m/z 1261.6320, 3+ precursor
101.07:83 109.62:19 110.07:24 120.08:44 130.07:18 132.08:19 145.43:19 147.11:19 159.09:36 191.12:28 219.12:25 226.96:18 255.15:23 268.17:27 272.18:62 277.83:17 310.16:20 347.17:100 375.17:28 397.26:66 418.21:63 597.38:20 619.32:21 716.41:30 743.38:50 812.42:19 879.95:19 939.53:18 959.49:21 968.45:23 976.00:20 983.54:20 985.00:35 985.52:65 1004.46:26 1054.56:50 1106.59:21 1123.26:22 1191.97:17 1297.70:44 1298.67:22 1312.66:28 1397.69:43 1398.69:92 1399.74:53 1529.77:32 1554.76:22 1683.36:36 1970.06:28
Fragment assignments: 147.11: y1 +K | 397.26: y3 +HL | 597.38: y5 +SI | 939.53: y8 +ENV | 1054.56: y9 +D | 1297.70: y12 +GSV | 1529.77: y14 +MT | 879.95: y17²⁺ +GTA | 985.00: y19²⁺ +PL | 1683.36: y33²⁺ | 219.12: b2 +AF | 347.17: b3 +Q | 418.21: b4 +A | 812.42: b8 | 976.00: y19-H2O²⁺ | 191.12: a2 | 268.17: PLG internal | 101.07: immonium Q | 110.07: immonium H | 120.08: immonium F
Sequence: AFQAPPSISNFPQGTEAAPLGTAMTGSVDENVSIHLK
Assignment confidence: high
Calculated monoisotopic mass: 3781.8621 Da; Mass error: +3.2 ppm; Residues whose order the peaks leave open: A1-F2, P5-I8, S9-A18, P19-L20, G21-A23, M24-T25, G26-V28, E30-V32, S33-I34, H35-L36

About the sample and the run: Sampled organism(s): Saccharomyces cerevisiae. Recorded for this sample: material: mitochondria; genotype: fmp40 deletion; method: Orbitrap Exploris 480, DDA positive mode. The proteins had been digested by trypsin. Peptide fragmentation: HCD.